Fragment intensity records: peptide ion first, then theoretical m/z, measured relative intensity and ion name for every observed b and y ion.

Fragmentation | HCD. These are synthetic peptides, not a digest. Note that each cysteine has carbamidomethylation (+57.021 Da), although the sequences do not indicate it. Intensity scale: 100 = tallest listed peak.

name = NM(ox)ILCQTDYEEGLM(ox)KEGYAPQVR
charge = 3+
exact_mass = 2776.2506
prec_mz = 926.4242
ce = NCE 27
No. | Ion m/z | abundance | Ion
1 | 175.119 | 7 | y1
2 | 262.086 | 100 | b2
3 | 375.170 | 53 | b3
4 | 488.254 | 13 | b4
5 | 499.299 | 19 | y4
6 | 524.283 | 3 | y9++
7 | 570.336 | 6 | y5
8 | 597.800 | 2 | y10++
9 | 648.284 | 3 | b5
10 | 682.853 | 8 | y12++
11 | 733.399 | 3 | y6
12 | 747.375 | 5 | y13++
13 | 790.421 | 10 | y7
14 | 811.896 | 2 | y14++
15 | 893.427 | 7 | y15++
16 | 919.463 | 15 | y8
17 | 950.941 | 7 | y16++
18 | 1001.465 | 15 | y17++
19 | 1047.558 | 4 | y9
20 | 1065.494 | 16 | y18++
21 | 1145.509 | 31 | y19++
22 | 1202.051 | 20 | y20++
23 | 1258.593 | 11 | y21++
24 | 1364.699 | 4 | y12

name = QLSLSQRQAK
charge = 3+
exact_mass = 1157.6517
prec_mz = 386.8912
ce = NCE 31
No. | Ion m/z | abundance | Ion
1 | 147.113 | 27 | y1
2 | 218.150 | 6 | y2
3 | 242.150 | 3 | b2
4 | 315.688 | 6 | y5++
5 | 329.182 | 3 | b3
6 | 359.204 | 72 | y6++
7 | 407.233 | 6 | b7++
8 | 415.746 | 31 | y7++
9 | 459.262 | 100 | y8++
10 | 502.310 | 6 | y4
11 | 506.780 | 16 | b9++
12 | 515.804 | 10 | y9++
13 | 630.368 | 7 | y5
14 | 657.357 | 7 | b6
15 | 717.400 | 32 | y6
16 | 830.484 | 2 | y7
17 | 917.516 | 2 | y8

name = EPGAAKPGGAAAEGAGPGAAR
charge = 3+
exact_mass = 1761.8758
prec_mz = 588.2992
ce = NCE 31
No. | Ion m/z | abundance | Ion
1 | 175.119 | 7 | y1
2 | 227.103 | 2 | b2
3 | 236.137 | 25 | y5++
4 | 246.156 | 6 | y2
5 | 264.648 | 17 | y6++
6 | 300.167 | 3 | y7++
7 | 317.193 | 3 | y3
8 | 326.177 | 1 | b7++
9 | 328.677 | 2 | y8++
10 | 355.161 | 1 | b4
11 | 374.215 | 9 | y4
12 | 393.199 | 2 | y9++
13 | 428.717 | 2 | y10++
14 | 471.267 | 47 | y5
15 | 489.754 | 5 | b12++
16 | 528.289 | 73 | y6
17 | 582.786 | 2 | b14++
18 | 599.326 | 25 | y7
19 | 605.302 | 10 | y15++
20 | 656.347 | 100 | y8
21 | 669.350 | 5 | y16++
22 | 704.868 | 7 | y17++
23 | 740.387 | 3 | y18++
24 | 768.898 | 12 | y19++
25 | 785.390 | 40 | y9
26 | 856.427 | 18 | y10
27 | 907.463 | 2 | b11
28 | 927.464 | 3 | y11
29 | 1209.597 | 4 | y15

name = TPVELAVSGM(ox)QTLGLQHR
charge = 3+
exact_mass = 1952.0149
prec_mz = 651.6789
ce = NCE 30
No. | Ion m/z | abundance | Ion
1 | 175.119 | 29 | y1
2 | 199.108 | 27 | b2
3 | 298.176 | 18 | b3
4 | 305.675 | 5 | y5++
5 | 312.178 | 17 | y2
6 | 362.217 | 6 | y6++
7 | 412.741 | 4 | y7++
8 | 427.219 | 20 | b4
9 | 440.236 | 20 | y3
10 | 540.303 | 6 | b5
11 | 553.320 | 14 | y4
12 | 578.798 | 11 | y10++
13 | 610.342 | 100 | y5
14 | 611.340 | 36 | b6
15 | 622.314 | 24 | y11++
16 | 671.848 | 19 | y12++
17 | 707.367 | 27 | y13++
18 | 710.408 | 20 | b7
19 | 723.426 | 60 | y6
20 | 763.909 | 12 | y14++
21 | 824.474 | 38 | y7
22 | 828.430 | 29 | y15++
23 | 854.462 | 11 | b9
24 | 877.965 | 13 | y16++
25 | 952.532 | 22 | y8
26 | 1243.621 | 12 | y11

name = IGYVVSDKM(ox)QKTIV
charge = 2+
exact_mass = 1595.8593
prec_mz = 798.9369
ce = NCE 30
No. | Ion m/z | abundance | Ion
1 | 171.113 | 5 | b2
2 | 231.170 | 8 | y2
3 | 332.218 | 4 | y3
4 | 334.176 | 100 | b3
5 | 433.245 | 59 | b4
6 | 460.313 | 12 | y4
7 | 532.313 | 16 | b5
8 | 533.284 | 4 | y9++
9 | 582.818 | 11 | y10++
10 | 588.372 | 5 | y5
11 | 619.345 | 4 | b6
12 | 632.352 | 19 | y11++
13 | 633.332 | 26 | b11++
14 | 683.855 | 90 | b12++
15 | 713.884 | 13 | y12++
16 | 740.397 | 44 | b13++
17 | 742.395 | 17 | y13++
18 | 862.467 | 7 | b8
19 | 863.502 | 12 | y7
20 | 978.529 | 10 | y8
21 | 1065.561 | 47 | y9
22 | 1137.561 | 15 | b10
23 | 1164.629 | 37 | y10
24 | 1263.698 | 7 | y11
25 | 1265.656 | 9 | b11

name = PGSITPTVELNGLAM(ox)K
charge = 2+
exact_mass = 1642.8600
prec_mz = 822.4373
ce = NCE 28
No. | Ion m/z | abundance | Ion
1 | 147.113 | 14 | y1
2 | 155.081 | 16 | b2
3 | 242.114 | 35 | b3
4 | 294.148 | 9 | y2
5 | 355.198 | 30 | b4
6 | 365.185 | 8 | y3
7 | 456.245 | 52 | b5
8 | 553.298 | 3 | b6
9 | 594.818 | 10 | y11++
10 | 645.342 | 8 | y12++
11 | 649.334 | 12 | y6
12 | 753.414 | 4 | b8
13 | 762.418 | 11 | y7
14 | 882.457 | 4 | b9
15 | 891.460 | 15 | y8
16 | 990.529 | 10 | y9
17 | 1091.577 | 4 | y10
18 | 1188.629 | 100 | y11
19 | 1289.677 | 30 | y12

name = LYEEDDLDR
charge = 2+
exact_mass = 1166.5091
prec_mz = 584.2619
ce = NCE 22
No. | Ion m/z | abundance | Ion
1 | 175.119 | 7 | y1
2 | 277.155 | 63 | b2
3 | 290.146 | 6 | y2
4 | 403.230 | 4 | y3
5 | 406.197 | 12 | b3
6 | 446.188 | 5 | y7++
7 | 518.257 | 8 | y4
8 | 527.720 | 23 | y8++
9 | 535.240 | 7 | b4
10 | 633.284 | 14 | y5
11 | 762.326 | 30 | y6
12 | 891.369 | 100 | y7
13 | 1054.432 | 20 | y8

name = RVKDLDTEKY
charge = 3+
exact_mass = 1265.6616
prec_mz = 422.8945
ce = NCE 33
No. | Ion m/z | abundance | Ion
1 | 182.081 | 67 | y1
2 | 192.640 | 1 | b3++
3 | 250.153 | 49 | b4++
4 | 256.177 | 21 | b2
5 | 270.637 | 1 | y4++
6 | 306.695 | 18 | b5++
7 | 310.176 | 47 | y2
8 | 364.208 | 21 | b6++
9 | 384.272 | 30 | b3
10 | 414.732 | 8 | b7++
11 | 439.219 | 11 | y3
12 | 479.254 | 10 | b8++
13 | 499.299 | 100 | b4
14 | 540.266 | 26 | y4
15 | 543.301 | 17 | b9++
16 | 612.383 | 16 | b5
17 | 655.293 | 34 | y5
18 | 727.410 | 34 | b6
19 | 768.377 | 5 | y6
20 | 828.457 | 8 | b7
21 | 883.404 | 3 | y7
22 | 957.500 | 41 | b8

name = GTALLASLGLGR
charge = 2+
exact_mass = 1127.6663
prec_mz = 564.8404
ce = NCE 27
No. | Ion m/z | abundance | Ion
1 | 159.076 | 3 | b2
2 | 175.119 | 2 | y1
3 | 230.114 | 19 | b3
4 | 232.140 | 7 | y2
5 | 337.203 | 1 | y7++
6 | 343.198 | 27 | b4
7 | 345.224 | 5 | y3
8 | 393.745 | 2 | y8++
9 | 402.246 | 33 | y4
10 | 450.287 | 2 | y9++
11 | 456.282 | 12 | b5
12 | 485.806 | 1 | y10++
13 | 515.330 | 14 | y5
14 | 527.319 | 5 | b6
15 | 602.362 | 48 | y6
16 | 614.351 | 3 | b7
17 | 673.399 | 100 | y7
18 | 727.435 | 1 | b8
19 | 784.456 | 1 | b9
20 | 786.483 | 61 | y8
21 | 897.540 | 1 | b10
22 | 899.567 | 9 | y9
23 | 970.604 | 5 | y10

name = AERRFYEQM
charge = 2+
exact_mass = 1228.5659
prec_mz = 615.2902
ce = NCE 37
No. | Ion m/z | abundance | Ion
1 | 150.058 | 58 | y1
2 | 201.087 | 17 | b2
3 | 257.148 | 31 | b4++
4 | 278.117 | 22 | y2
5 | 330.682 | 9 | b5++
6 | 357.188 | 12 | b3
7 | 407.159 | 2 | y3
8 | 412.214 | 17 | b6++
9 | 476.735 | 100 | b7++
10 | 513.289 | 8 | b4
11 | 515.250 | 98 | y7++
12 | 540.765 | 28 | b8++
13 | 579.772 | 5 | y8++
14 | 660.358 | 3 | b5
15 | 823.421 | 7 | b6
16 | 873.392 | 14 | y6
17 | 952.464 | 16 | b7

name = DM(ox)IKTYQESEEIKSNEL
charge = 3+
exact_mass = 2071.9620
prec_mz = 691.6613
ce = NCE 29
No. | Ion m/z | abundance | Ion
1 | 132.102 | 80 | y1
2 | 261.145 | 7 | y2
3 | 263.070 | 84 | b2
4 | 376.154 | 26 | b3
5 | 448.713 | 29 | b7++
6 | 462.219 | 7 | y4
7 | 504.249 | 19 | b4
8 | 524.761 | 9 | y9++
9 | 556.750 | 11 | b9++
10 | 590.314 | 100 | y5
11 | 605.296 | 24 | b5
12 | 703.398 | 47 | y6
13 | 768.360 | 26 | b6
14 | 785.368 | 9 | y13++
15 | 832.441 | 55 | y7
16 | 849.898 | 15 | b14++
17 | 896.418 | 28 | b7
18 | 905.957 | 10 | y15++
19 | 906.920 | 12 | b15++
20 | 961.484 | 25 | y8
21 | 971.441 | 15 | b16++
22 | 1048.516 | 23 | y9

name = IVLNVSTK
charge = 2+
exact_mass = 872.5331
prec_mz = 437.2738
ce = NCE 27
No. | Ion m/z | abundance | Ion
1 | 147.113 | 2 | y1
2 | 213.160 | 26 | b2
3 | 248.160 | 4 | y2
4 | 326.244 | 1 | b3
5 | 331.198 | 1 | y6++
6 | 335.193 | 10 | y3
7 | 380.732 | 1 | y7++
8 | 434.261 | 6 | y4
9 | 440.287 | 1 | b4
10 | 539.355 | 1 | b5
11 | 548.304 | 14 | y5
12 | 661.388 | 100 | y6
13 | 760.456 | 24 | y7

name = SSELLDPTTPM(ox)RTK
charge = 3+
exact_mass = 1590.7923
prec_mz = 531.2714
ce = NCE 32
No. | Ion m/z | abundance | Ion
1 | 147.113 | 3 | y1
2 | 175.071 | 19 | b2
3 | 248.160 | 1 | y2
4 | 304.114 | 14 | b3
5 | 324.679 | 6 | y5++
6 | 375.202 | 4 | y6++
7 | 404.262 | 1 | y3
8 | 417.198 | 5 | b4
9 | 425.726 | 2 | y7++
10 | 474.253 | 100 | y8++
11 | 530.282 | 1 | b5
12 | 531.766 | 26 | y9++
13 | 551.297 | 1 | y4
14 | 588.308 | 17 | y10++
15 | 644.850 | 16 | y11++
16 | 648.350 | 32 | y5
17 | 709.371 | 9 | y12++
18 | 723.351 | 1 | b13++
19 | 749.397 | 12 | y6
20 | 752.887 | 2 | y13++
21 | 850.445 | 6 | y7
22 | 947.498 | 24 | y8
23 | 1062.525 | 5 | y9
24 | 1175.609 | 1 | y10

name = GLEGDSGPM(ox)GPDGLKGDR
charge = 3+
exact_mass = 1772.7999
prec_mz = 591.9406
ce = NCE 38
No. | Ion m/z | abundance | Ion
1 | 171.113 | 96 | b2
2 | 175.119 | 83 | y1
3 | 323.188 | 17 | y6++
4 | 347.167 | 56 | y3
5 | 429.227 | 22 | y8++
6 | 457.738 | 67 | y9++
7 | 475.262 | 47 | y4
8 | 531.256 | 20 | y10++
9 | 579.782 | 53 | y11++
10 | 588.346 | 15 | y5
11 | 608.293 | 32 | y12++
12 | 645.368 | 98 | y6
13 | 651.809 | 27 | y13++
14 | 737.833 | 18 | y15++
15 | 760.395 | 11 | y7
16 | 857.448 | 65 | y8
17 | 914.469 | 100 | y9
18 | 1158.557 | 10 | y11